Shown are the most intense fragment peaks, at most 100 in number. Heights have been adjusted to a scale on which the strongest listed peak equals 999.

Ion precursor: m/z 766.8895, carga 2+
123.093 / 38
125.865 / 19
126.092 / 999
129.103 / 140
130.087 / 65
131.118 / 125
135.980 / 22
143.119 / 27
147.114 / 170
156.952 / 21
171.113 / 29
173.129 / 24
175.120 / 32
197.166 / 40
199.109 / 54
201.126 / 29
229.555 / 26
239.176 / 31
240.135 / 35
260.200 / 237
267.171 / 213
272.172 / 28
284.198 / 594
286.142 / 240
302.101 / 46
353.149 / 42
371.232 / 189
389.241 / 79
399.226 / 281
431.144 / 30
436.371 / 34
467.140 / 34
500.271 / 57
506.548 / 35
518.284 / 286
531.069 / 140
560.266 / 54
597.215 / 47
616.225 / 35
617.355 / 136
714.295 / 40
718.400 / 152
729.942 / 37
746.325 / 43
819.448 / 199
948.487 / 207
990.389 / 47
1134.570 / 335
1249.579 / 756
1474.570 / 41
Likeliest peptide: (+42.01)-LKDGEETTVEEIK - 0.95
Chemical formula: C65H109N15O27; Theoretical neutral mass: 1531.7617 Da; Intensity explained: 64%; Bonds covered: 10 of 12; Order taken from the database: L1-K2, G4-E5
Marked peaks:
* 129.10 = y1-H2O
* 130.09 = y1-NH3
* 147.11 = y1
* 173.13 = internal TV-CO
* 201.13 = internal TV
* 260.20 = y2
* 267.17 = b2-NH3
* 284.20 = b2
* 302.10 = internal DGE
* 371.23 = a3
* 389.24 = y3
* 399.23 = b3
* 431.14 = internal DGEE
* 500.27 = y4-H2O
* 518.28 = y4
* 617.36 = y5
* 718.40 = y6
* 819.45 = y7
* 948.49 = y8
* 1134.57 = y10
* 1249.58 = y11

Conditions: The biological material was derived from Homo sapiens. The proteins had been digested by trypsin. Precursors were fragmented using HCD.